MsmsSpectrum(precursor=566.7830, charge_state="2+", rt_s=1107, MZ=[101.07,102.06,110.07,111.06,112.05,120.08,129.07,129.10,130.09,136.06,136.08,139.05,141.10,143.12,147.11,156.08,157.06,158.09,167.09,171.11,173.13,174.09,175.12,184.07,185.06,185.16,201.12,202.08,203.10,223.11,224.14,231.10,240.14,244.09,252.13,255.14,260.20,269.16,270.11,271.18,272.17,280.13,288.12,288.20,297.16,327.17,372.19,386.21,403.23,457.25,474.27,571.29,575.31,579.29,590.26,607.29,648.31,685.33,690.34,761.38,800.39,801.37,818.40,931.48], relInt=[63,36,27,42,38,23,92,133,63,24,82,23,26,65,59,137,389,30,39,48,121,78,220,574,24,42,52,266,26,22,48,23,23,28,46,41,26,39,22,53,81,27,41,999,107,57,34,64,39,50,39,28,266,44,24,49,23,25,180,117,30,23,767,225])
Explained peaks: y1 +R at 175.12, y2 +I at 288.20, y3 +D at 403.23, y4 +A at 474.27, y5 +T at 575.31, y6 +D at 690.34, y7 +A at 761.38, y8 +G at 818.40, y9 +L at 931.48, b2 +(+57.02)-GS at 202.08, b4 +LG at 372.19, y1-NH3 at 158.09, y2-NH3 at 271.18, y8-H2O at 800.39, y8-NH3 at 801.37, b2-H2O at 184.07, b3-H2O at 297.16, a2 at 174.09, internal-GA-CO at 101.07, internal-GA at 129.07, internal-LG-CO at 143.12, internal-LG at 171.11, internal-SL-CO at 173.13, internal-SL at 201.12, internal-GAD at 244.09, internal-ADT-H2O at 270.11, internal-ADT at 288.12
Suggested sequence: (+57.02)-GSLGADTADIR (70%)
Precursor neutral mass: 1131.551 Da

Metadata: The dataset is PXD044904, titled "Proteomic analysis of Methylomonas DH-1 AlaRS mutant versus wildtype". Sample: Methylomonas sp. The sample: strain: DH-1; material: cells; medium: nitrate mineral salts medium with 20% methane. Peptides were generated by digestion with trypsin. MS instrument: Q Exactive Plus | fragmentation: HCD.